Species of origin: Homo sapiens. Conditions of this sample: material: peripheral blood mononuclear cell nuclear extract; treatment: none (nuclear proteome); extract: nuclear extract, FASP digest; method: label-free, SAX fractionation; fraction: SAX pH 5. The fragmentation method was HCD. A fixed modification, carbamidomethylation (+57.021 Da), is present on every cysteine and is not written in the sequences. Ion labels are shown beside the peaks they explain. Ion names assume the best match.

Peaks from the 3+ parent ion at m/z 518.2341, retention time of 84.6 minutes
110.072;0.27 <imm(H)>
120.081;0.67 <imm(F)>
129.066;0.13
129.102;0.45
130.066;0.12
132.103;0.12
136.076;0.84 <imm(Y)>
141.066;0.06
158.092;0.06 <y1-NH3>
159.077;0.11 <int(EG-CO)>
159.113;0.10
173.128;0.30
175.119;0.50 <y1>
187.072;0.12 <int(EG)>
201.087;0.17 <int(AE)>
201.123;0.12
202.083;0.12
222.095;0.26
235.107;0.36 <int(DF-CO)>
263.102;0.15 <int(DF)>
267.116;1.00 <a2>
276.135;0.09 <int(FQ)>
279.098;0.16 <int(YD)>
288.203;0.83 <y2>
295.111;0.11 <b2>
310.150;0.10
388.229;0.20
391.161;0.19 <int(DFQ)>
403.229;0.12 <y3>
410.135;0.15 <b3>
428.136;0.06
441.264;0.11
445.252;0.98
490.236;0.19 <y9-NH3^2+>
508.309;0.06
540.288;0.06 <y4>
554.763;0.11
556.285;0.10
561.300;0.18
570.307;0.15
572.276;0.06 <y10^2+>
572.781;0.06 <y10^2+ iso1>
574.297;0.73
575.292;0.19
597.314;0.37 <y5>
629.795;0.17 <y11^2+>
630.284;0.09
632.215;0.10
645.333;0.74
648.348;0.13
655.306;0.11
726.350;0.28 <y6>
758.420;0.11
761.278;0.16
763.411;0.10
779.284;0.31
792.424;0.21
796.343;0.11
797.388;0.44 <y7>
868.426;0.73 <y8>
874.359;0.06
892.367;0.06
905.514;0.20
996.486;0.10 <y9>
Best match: MYDFQAAEGHDLR, probability 99%
Modified residues: none
Calculated mass: 1551.6776 Da
Precursor error: +1.8 ppm
Bond coverage: 11 of 12
Protein: Tyrosine-protein kinase Tec (TEC, P42680)
Protein positions: 187-199
Protein's organism: Homo sapiens